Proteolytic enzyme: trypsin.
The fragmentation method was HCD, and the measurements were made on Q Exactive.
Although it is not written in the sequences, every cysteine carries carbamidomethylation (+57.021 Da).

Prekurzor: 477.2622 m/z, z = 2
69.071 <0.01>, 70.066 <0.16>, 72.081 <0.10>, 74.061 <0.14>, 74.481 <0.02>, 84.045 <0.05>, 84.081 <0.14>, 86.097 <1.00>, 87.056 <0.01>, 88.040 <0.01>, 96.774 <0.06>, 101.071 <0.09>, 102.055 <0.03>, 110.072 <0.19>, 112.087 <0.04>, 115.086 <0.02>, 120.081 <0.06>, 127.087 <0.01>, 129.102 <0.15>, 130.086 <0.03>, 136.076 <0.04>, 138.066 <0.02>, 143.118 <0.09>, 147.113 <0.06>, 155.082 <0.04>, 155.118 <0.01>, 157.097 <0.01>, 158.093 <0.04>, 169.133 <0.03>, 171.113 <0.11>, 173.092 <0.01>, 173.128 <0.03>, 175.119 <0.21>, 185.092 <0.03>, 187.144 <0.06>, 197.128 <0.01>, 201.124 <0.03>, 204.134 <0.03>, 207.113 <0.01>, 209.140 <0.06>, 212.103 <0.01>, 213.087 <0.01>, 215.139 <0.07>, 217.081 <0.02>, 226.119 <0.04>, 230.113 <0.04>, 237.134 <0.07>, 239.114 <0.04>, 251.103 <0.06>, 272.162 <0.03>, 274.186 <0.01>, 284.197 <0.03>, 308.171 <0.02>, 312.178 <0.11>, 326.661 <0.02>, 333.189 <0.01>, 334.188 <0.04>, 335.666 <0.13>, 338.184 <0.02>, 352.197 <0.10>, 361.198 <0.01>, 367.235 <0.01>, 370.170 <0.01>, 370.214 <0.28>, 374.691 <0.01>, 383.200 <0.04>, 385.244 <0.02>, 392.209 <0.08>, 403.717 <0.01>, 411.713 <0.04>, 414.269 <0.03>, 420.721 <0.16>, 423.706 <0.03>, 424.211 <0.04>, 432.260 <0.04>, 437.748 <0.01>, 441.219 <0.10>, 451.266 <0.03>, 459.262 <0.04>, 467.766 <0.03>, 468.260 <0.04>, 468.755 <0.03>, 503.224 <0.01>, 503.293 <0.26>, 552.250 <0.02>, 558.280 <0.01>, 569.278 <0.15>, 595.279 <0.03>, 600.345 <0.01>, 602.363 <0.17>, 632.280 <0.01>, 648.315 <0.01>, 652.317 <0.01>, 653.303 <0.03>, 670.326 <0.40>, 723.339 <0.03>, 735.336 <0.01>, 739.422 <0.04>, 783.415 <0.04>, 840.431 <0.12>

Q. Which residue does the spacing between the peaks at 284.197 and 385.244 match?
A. A difference of 101.047 is observed; it matches threonine (T), residue mass 101.048.

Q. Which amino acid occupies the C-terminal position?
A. R, that is, arginine.

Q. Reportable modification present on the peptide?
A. No, nothing to report.

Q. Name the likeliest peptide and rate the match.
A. LGITQEHR
Probability correct: 99%
Other possibilities: none in contention

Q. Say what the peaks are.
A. 86.097 imm(L/I), 670.326 y5, 175.119 y1, 110.072 imm(H), 420.721 y7(2+), 569.278 y4, 74.061 imm(T), 335.666 y5(2+), 840.431 y7, 171.113 b2, 312.178 y2, 441.219 y3, 101.071 imm(Q), 143.118 a2, 392.209 y6(2+), 215.139 internal-IT, 187.144 internal-IT-CO, 84.045 imm(E-H2O), 411.713 y7-H2O(2+), 158.093 y1-NH3, 112.087 imm(R-NH3), 783.415 y6, 383.200 y6-H2O(2+), 230.113 internal-TQ, 468.260 precursor-H2O(2+), 653.303 y5-NH3, 284.197 b3, 102.055 imm(E), 272.162 internal-GIT, 326.661 y5-H2O(2+), 385.244 b4, 552.250 y4-NH3, 197.128 internal-IT-H2O, 212.103 internal-TQ-H2O, 367.235 b4-H2O, 652.317 y5-H2O

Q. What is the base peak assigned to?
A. That's imm(L/I) at m/z 86.097, in other words the immonium ion of leucine or isoleucine.

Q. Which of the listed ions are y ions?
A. y1, y2, y3, y4, y5, y6 and y7.